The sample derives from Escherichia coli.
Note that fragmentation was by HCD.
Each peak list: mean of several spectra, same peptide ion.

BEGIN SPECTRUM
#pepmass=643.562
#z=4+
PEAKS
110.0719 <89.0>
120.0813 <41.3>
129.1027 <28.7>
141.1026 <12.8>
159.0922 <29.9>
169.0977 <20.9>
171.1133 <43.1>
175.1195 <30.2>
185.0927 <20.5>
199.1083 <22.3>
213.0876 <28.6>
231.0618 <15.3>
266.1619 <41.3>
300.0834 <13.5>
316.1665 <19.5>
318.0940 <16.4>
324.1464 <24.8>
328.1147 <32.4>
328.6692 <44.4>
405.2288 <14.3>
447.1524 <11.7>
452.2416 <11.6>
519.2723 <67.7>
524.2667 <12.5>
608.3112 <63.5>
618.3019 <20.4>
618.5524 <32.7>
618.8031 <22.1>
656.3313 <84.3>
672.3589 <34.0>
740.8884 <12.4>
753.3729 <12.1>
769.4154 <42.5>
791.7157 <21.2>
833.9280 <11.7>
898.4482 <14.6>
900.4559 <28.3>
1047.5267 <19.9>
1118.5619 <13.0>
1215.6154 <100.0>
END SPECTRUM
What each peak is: 110.07 -> imm(H) | 120.08 -> imm(F) | 141.10 -> internal-PA-CO | 159.09 -> imm(W) | 169.10 -> internal-PA | 171.11 -> a2 | 175.12 -> y1 | 185.09 -> internal-PD-CO | 199.11 -> b2 | 213.09 -> internal-PD | 231.06 -> internal-DD | 266.16 -> internal-HK | 300.08 -> internal-DDS-H2O | 316.17 -> internal-PAF | 318.09 -> internal-DDS | 324.15 -> internal-WH | 328.11 -> internal-PDD | 328.67 -> y5++ | 405.23 -> y3 | 452.24 -> internal-WHK | 519.27 -> y4 | 524.27 -> y8++ | 608.31 -> y10++ | 618.30 -> y20++++ | 618.55 -> y20++++ iso1 | 618.80 -> y20++++ iso2 | 656.33 -> y5 | 672.36 -> y11++ | 740.89 -> y12++ | 753.37 -> y18+++ | 769.42 -> y6 | 791.72 -> y19+++ | 833.93 -> y13++ | 898.45 -> y14++ | 900.46 -> y7 | 1047.53 -> y8 | 1118.56 -> y9 | 1215.62 -> y10
Assignment: TPDDSFLEWHKPAFMLHNMVR - near certain
Modified residues: none; Elemental formula: C117H171N31O31S2; Monoisotopic mass: 2570.2199 Da; Share of listed intensity explained: 97%